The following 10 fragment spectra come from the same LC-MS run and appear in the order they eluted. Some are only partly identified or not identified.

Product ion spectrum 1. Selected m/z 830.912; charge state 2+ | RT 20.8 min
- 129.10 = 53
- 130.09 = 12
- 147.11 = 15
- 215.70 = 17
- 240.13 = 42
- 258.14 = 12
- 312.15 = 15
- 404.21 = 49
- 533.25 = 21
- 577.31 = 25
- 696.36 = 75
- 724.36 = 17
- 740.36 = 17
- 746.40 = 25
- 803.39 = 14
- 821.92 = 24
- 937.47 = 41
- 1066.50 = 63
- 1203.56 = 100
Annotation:
147.11	y(1)+
404.21	y(4)+
533.25	y(5)+
937.47	y(9)+
1066.50	y(10)+
1203.56	y(11)+
724.36	b(6)+
129.10	y(1)-H2O+
130.09	y(1)-NH3+
258.14	y(2)-H2O+
312.15	b(3)-H2O+
577.31	b(5)-H2O+
696.36	a(6)+
821.92	p-H2O++
Peptide matches:
* LSEKHEGSFIQ(+0.98)GAEK, probability 90%
Modifications: deamidation on Q11; Monoisotopic mass: 1659.8104 Da; Share of listed intensity explained: 82%; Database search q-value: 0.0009; Source protein: Complement component C6 (C6, P13671); Position in protein: 425-439

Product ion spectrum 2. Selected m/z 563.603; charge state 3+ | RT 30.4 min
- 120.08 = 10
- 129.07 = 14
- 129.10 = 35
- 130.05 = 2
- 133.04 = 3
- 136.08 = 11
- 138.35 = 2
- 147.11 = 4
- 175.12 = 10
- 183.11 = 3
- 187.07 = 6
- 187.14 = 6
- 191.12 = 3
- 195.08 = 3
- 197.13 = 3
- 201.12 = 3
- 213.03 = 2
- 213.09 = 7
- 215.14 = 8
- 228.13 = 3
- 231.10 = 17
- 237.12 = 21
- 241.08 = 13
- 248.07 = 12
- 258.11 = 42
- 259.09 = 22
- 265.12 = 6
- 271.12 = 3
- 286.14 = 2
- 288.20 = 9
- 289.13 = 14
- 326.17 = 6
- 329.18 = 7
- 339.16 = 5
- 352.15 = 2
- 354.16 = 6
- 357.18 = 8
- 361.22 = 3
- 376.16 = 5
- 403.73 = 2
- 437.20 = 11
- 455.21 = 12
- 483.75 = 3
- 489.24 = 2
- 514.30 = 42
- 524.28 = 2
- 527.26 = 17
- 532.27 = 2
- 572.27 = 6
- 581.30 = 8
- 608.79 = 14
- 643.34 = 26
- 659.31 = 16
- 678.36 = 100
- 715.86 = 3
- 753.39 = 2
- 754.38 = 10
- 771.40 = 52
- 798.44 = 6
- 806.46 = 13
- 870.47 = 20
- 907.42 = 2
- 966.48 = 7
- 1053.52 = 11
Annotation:
175.12	y(1)+
361.22	y(3)+
524.28	y(4)+
581.30	y(5)+
678.36	y(6)+
806.46	y(7)+
403.73	y(7)++
966.48	y(8)+
483.75	y(8)++
1053.52	y(9)+
527.26	y(9)++
608.79	y(10)++
659.31	y(11)++
715.86	y(12)++
259.09	b(2)+
241.08	b(2)-H2O+
354.16	b(3)-H2O+
455.21	b(4)-H2O+
231.10	a(2)+
352.15	internal-TYS
376.16	internal-SC(+57.02)K
133.04	imm C(cam)
136.08	imm Y
Peptide matches:
* EEITYSC(+57.02)KPGYVSR, probability 99%
Modifications: carbamidomethylation on C7; Monoisotopic mass: 1687.7876 Da; Share of listed intensity explained: 41%; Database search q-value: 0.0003; Source protein: Beta-2-glycoprotein 1 (APOH, P02749); Position in protein: 45-58

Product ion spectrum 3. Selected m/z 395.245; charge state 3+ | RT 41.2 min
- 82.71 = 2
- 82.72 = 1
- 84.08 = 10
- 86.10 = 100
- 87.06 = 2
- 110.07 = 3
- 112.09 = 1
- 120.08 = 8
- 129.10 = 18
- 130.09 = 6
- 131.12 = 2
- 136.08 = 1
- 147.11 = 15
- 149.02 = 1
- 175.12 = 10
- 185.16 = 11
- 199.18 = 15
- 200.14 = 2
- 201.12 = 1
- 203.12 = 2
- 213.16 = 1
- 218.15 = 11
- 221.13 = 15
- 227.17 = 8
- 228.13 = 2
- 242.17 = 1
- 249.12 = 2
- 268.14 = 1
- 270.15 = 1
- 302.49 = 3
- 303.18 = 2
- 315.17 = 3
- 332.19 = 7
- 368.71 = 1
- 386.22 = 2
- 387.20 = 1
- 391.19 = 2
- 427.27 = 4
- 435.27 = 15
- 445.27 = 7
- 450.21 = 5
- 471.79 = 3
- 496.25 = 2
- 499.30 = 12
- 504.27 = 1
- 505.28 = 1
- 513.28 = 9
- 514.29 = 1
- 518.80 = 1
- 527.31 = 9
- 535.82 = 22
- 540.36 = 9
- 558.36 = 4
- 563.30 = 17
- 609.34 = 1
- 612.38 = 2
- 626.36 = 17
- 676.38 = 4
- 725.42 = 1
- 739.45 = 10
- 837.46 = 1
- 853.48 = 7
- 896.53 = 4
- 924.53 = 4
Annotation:
147.11	y(1)+
218.15	y(2)+
332.19	y(3)+
445.27	y(4)+
558.36	y(5)+
471.79	y(8)++
535.82	y(9)++
626.36	b(5)+
739.45	b(6)+
129.10	y(1)-H2O+
130.09	y(1)-NH3+
200.14	y(2)-H2O+
201.12	y(2)-NH3+
315.17	y(3)-NH3+
527.31	y(9)-NH3++
609.34	b(5)-NH3+
199.18	internal-IL-CO
227.17	internal-IL
228.13	internal-LN
513.28	internal-QRLN(+0.98)
84.08	imm K-NH3
86.10	imm L/I
87.06	imm N
112.09	imm R-NH3
Peptide matches:
* IQRLN(+0.98)ILNAK, probability 85%
* IQ(+0.98)RLNILNAK, probability 15%
The doubt is over which residue is modified.
Modifications: deamidation on N5; Monoisotopic mass: 1182.7085 Da; Share of listed intensity explained: 63%; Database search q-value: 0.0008; Source protein: Heparin cofactor 2 (SERPIND1, P05546); Position in protein: 123-132

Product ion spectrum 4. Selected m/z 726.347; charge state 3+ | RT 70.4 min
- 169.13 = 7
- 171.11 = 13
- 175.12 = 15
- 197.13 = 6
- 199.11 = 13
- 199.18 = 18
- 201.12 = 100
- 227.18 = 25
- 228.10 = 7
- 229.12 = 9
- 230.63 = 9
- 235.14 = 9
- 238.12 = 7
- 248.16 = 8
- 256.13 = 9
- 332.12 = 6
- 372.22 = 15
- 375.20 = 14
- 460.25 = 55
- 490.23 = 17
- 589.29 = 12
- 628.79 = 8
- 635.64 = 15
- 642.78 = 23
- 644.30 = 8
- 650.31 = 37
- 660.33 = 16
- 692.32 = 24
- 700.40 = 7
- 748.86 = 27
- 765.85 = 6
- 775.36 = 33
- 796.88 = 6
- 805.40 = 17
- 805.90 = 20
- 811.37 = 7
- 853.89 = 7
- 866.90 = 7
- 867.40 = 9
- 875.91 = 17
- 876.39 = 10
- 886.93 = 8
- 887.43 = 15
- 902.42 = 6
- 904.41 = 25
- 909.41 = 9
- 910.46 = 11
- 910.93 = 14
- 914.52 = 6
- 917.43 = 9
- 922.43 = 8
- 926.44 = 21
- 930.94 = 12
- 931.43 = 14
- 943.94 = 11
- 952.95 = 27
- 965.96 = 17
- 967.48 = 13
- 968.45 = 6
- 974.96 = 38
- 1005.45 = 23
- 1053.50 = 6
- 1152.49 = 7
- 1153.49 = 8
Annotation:
248.16	y(2)+
700.40	y(6)+
914.52	y(8)+
875.91	y(15)++
926.44	y(16)++
974.96	y(17)++
650.31	y(17)+++
229.12	b(2)+
967.48	b(9)+
866.90	y(15)-H2O++
867.40	y(15)-NH3++
917.43	y(16)-H2O++
965.96	y(17)-H2O++
201.12	a(2)+
Peptide matches:
* DIPTNSPELEETLTHTITK plus a calcium ion in place of two protons (+37.947 Da), site not determined, probability 40%
* something unlisted, probability 60%

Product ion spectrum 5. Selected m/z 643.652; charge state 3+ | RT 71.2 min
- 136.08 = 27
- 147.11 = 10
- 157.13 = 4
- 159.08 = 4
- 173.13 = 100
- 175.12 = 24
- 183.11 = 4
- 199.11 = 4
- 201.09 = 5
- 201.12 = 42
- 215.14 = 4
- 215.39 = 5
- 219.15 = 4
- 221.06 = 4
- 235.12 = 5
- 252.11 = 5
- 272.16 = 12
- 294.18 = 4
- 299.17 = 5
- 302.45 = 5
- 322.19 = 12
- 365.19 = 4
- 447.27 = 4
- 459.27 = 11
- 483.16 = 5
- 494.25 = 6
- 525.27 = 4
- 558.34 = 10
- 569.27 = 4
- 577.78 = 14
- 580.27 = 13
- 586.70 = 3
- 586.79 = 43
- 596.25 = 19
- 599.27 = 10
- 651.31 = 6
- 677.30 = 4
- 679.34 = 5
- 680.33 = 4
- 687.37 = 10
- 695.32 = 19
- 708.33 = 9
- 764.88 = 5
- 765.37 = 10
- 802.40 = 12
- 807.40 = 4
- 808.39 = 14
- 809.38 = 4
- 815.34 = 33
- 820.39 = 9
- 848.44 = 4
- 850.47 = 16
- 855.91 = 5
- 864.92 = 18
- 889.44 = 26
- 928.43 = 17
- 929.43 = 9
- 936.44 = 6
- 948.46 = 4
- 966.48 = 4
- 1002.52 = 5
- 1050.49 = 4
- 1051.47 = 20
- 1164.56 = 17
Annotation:
175.12	y(1)+
322.19	y(2)+
580.27	y(4)+
679.34	y(5)+
808.39	y(6)+
936.44	y(7)+
1051.47	y(8)+
1164.56	y(9)+
651.31	y(10)++
708.33	y(12)++
764.88	y(13)++
864.92	y(15)++
201.12	b(2)+
272.16	b(3)+
820.39	y(14)-H2O++
855.91	y(15)-H2O++
183.11	b(2)-H2O+
173.13	a(2)+
201.09	internal-AE
252.11	internal-GGH
365.19	internal-LGGH
Peptide matches:
* SLAELGGHLDQQ(+0.98)VEEFR, probability 70%
* SLAELGGHLDQ(+0.98)QVEEFR, probability 25%
The doubt is over which residue is modified.
Source protein: Apolipoprotein A-IV (APOA4, P06727); Position in protein: 288-304

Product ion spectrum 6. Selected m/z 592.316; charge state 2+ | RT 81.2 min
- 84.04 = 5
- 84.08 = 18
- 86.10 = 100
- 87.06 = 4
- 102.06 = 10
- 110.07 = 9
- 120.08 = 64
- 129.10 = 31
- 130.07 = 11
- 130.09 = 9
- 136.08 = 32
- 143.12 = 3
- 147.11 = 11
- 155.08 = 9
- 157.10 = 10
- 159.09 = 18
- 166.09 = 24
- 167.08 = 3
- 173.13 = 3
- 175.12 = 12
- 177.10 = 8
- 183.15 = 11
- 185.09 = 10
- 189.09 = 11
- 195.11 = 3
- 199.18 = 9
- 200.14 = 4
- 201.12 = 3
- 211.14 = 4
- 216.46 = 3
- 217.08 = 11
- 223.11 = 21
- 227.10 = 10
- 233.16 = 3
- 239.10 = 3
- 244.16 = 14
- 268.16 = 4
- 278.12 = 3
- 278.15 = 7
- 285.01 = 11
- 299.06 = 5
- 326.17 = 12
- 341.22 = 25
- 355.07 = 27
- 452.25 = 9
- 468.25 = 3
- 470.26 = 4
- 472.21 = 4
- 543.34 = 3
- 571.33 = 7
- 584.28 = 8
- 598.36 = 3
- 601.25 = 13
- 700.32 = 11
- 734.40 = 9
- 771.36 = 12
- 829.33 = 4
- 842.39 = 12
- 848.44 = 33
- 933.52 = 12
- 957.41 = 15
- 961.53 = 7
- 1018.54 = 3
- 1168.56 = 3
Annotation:
166.09	y(1)+
223.11	y(2)+
571.33	b(5)+
734.40	b(6)+
848.44	b(7)+
961.53	b(8)+
1018.54	b(9)+
933.52	a(8)+
86.10	imm L/I
87.06	imm N
120.08	imm F
136.08	imm Y
Peptide matches:
* GRFPLYNLGF, probability 98%
Modifications: none; Monoisotopic mass: 1182.6186 Da; Share of listed intensity explained: 40%; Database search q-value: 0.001; Source protein: Inter-alpha-trypsin inhibitor heavy chain H1 (ITIH1, P19827); Position in protein: 426-435

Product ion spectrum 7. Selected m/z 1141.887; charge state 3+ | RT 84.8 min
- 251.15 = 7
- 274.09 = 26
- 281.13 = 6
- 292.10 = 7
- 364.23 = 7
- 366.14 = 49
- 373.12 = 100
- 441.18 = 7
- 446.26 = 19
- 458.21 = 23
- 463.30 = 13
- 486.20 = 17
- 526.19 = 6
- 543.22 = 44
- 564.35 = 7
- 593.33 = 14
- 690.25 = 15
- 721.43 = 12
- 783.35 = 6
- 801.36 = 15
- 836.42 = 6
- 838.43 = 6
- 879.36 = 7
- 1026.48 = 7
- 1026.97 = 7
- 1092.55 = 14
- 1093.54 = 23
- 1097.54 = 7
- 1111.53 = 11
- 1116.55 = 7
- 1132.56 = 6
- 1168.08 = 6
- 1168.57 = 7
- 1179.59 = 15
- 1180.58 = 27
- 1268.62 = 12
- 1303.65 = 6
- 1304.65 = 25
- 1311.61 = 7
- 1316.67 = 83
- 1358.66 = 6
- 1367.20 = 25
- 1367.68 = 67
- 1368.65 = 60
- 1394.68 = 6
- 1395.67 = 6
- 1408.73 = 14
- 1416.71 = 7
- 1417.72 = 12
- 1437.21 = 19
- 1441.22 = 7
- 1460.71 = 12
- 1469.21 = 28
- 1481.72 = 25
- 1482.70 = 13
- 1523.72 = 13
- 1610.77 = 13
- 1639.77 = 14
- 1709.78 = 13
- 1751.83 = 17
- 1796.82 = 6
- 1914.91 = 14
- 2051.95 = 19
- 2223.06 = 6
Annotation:
446.26	y(4)+
593.33	y(5)+
721.43	y(6)+
1394.68	y(11)+
1523.72	y(12)+
1751.83	y(14)+
1914.91	y(15)+
2051.95	y(16)+
1026.48	y(16)++
1111.53	y(18)++
1168.08	y(19)++
1316.67	y(22)++
1367.20	y(23)++
1358.66	y(23)-NH3++
1639.77	y(28)-NH3++
373.12	b(3)-NH3+
486.20	b(4)-NH3+
543.22	b(5)-NH3+
1395.67	y(11)+ isotope
Peptide matches:
* QNM(+15.99)IGMTPTVIAVHYLDETEQWEKFGLEK, probability 85%
* something unlisted, probability 15%
Modifications: oxidation on M3; Monoisotopic mass: 3422.6527 Da; Share of listed intensity explained: 39%; Source protein: Complement C3 (C3, P01024); Position in protein: 1013-1041

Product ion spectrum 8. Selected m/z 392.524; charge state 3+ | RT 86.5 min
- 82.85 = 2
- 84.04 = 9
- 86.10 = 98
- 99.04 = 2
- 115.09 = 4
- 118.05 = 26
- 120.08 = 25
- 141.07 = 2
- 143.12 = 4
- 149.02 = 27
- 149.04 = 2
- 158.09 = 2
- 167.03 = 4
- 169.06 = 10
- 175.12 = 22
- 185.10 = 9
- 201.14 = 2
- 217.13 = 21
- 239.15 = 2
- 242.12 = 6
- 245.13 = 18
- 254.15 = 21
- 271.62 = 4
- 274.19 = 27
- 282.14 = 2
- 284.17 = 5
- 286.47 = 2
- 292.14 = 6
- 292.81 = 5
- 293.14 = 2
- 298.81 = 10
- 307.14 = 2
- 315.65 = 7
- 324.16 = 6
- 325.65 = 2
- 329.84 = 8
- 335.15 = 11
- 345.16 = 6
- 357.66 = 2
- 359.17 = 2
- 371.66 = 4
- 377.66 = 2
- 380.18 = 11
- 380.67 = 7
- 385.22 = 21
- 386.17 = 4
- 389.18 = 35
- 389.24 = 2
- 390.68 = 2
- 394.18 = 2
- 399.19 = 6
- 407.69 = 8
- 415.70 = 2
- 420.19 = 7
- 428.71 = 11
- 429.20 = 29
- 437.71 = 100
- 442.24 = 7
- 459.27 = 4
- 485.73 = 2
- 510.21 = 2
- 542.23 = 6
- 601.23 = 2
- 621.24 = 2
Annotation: none made
Peptide matches: unknown

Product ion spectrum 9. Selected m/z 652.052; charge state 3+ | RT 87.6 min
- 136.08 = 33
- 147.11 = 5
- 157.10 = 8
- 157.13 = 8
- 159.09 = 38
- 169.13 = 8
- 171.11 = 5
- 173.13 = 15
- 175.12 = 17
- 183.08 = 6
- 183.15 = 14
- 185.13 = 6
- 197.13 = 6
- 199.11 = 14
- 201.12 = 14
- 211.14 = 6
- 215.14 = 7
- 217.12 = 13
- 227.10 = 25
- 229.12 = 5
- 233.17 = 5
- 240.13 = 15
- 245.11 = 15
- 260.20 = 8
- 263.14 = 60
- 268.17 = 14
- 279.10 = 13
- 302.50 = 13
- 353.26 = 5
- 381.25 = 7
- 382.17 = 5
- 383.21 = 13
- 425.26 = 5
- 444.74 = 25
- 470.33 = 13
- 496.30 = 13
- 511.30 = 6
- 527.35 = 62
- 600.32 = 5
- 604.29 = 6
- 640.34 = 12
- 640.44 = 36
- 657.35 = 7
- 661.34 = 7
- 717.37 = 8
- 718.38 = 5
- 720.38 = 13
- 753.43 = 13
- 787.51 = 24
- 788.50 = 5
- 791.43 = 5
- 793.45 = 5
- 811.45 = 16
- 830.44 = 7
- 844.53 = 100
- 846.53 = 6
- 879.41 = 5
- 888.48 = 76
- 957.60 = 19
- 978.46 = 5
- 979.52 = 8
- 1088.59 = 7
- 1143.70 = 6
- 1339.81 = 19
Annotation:
147.11	y(1)+
260.20	y(2)+
470.33	y(4)+
527.35	y(5)+
640.44	y(6)+
787.51	y(7)+
844.53	y(8)+
957.60	y(9)+
1143.70	y(10)+
1339.81	y(12)+
245.11	b(2)+
811.45	b(7)+
791.43	b(14)++
227.10	b(2)-H2O+
793.45	b(7)-H2O+
979.52	b(8)-H2O+
217.12	a(2)+
169.13	internal-PV-CO
171.11	internal-LG
183.15	internal-PI-CO
197.13	internal-PV
211.14	internal-PI
215.14	internal-TI
268.17	internal-LGP
381.25	internal-LGPI
383.21	internal-PVW
511.30	internal-KPVW
159.09	imm W
Peptide matches:
* (+42.01)-TTIEKPVWLGFLGPIIK, probability 85%
* something unlisted, probability 15%
Modifications: acetylation on the N-terminus; Monoisotopic mass: 1953.1339 Da; Share of listed intensity explained: 52%; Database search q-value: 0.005; Source protein: Ceruloplasmin (CP, P00450); Position in protein: 82-98

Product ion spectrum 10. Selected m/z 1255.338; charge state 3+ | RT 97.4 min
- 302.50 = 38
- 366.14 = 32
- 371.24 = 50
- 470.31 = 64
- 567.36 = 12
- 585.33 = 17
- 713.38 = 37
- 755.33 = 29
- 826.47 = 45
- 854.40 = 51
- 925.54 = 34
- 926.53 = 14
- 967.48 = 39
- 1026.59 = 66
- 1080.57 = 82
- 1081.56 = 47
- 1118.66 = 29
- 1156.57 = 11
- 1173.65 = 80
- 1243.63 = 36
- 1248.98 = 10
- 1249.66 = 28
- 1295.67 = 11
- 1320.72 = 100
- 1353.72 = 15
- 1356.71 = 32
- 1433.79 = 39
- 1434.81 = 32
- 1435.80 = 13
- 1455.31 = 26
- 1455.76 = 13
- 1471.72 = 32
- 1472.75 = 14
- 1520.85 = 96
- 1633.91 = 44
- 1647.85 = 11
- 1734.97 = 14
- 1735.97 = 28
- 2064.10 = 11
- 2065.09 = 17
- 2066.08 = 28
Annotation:
371.24	y(3)+
470.31	y(4)+
585.33	y(5)+
713.38	y(6)+
826.47	y(7)+
925.54	y(8)+
1026.59	y(9)+
1173.65	y(10)+
1320.72	y(11)+
1433.79	y(12)+
1520.85	y(13)+
1633.91	y(14)+
1734.97	y(15)+
2065.09	y(18)+
1455.31	y(25)++
755.33	b(7)+
854.40	b(8)+
967.48	b(9)+
1080.57	b(10)+
1243.63	b(11)+
1356.71	b(12)+
1471.72	b(13)+
1295.67	b(23)++
1248.98	p-H2O+++
1735.97	y(15)+ isotope
2066.08	y(18)+ isotope
Peptide matches:
* TEVSSNHVLIYLDKVSN(+0.98)QTLSLFFTVLQDVPVR isolated at M+1, probability 70%
* TEVSSNHVLIYLDKVSNQ(+0.98)TLSLFFTVLQDVPVR isolated at M+1, probability 15%
Source protein: Alpha-2-macroglobulin (A2M, P01023); Position in protein: 1408-1440

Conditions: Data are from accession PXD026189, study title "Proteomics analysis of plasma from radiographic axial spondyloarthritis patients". Sample organism: Homo sapiens. Plasma proteomics of biologic-naive axial spondyloarthritis patients before and during treatment with the TNF inhibitor adalimumab, sampled at baseline, day 3-5, week 2 and week 14. Patients were classified as responders or non-responders by ASAS20 at week 14 to find markers of treatment effect and response. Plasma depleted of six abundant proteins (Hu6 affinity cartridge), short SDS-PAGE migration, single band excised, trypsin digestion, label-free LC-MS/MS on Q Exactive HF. Conditions of this sample: material: depleted plasma; treatment: adalimumab; clinical group: axial spondyloarthritis, responder. Cleaved with trypsin. Acquired on Q Exactive HF.